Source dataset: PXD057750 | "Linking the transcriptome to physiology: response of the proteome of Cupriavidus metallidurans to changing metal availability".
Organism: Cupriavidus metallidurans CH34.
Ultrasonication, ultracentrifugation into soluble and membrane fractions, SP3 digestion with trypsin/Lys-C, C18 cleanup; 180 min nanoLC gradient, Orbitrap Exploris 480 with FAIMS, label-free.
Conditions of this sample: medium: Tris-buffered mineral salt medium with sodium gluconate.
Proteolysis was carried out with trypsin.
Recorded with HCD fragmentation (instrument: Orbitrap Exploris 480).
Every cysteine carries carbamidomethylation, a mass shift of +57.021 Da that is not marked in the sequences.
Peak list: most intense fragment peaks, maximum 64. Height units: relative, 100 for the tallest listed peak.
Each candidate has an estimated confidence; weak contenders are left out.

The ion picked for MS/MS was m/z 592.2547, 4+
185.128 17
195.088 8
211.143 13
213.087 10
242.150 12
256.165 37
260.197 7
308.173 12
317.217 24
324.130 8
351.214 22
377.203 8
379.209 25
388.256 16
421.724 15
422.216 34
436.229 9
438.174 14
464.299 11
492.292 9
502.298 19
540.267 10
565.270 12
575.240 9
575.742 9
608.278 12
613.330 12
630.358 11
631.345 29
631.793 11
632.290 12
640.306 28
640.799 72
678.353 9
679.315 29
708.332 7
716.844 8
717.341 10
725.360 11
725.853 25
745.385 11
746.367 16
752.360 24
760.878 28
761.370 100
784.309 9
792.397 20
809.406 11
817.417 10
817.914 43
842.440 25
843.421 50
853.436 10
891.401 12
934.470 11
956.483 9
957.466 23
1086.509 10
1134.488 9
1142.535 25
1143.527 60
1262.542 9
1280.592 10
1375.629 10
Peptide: AGDHCATAIHDFEGDQTYTEK
Certainty: 60%
Competing matches: something unlisted - 40%
Assignments: 377.203 y3 | 540.267 y4 | 575.240 b11²⁺ | 575.742 b11²⁺ M+1 | 752.360 y6-NH3 | 784.309 b8
Probably mixed in: AAIAGLHGENPDQNAGIK, 3+, precursor 592.64. Ions: 256.165 b3 | 260.197 y2 | 317.217 y3 | 388.256 y4 | 502.298 y5 | 630.358 y6 | 745.385 y7 | 842.440 y8 | 934.470 b10 | 956.483 y9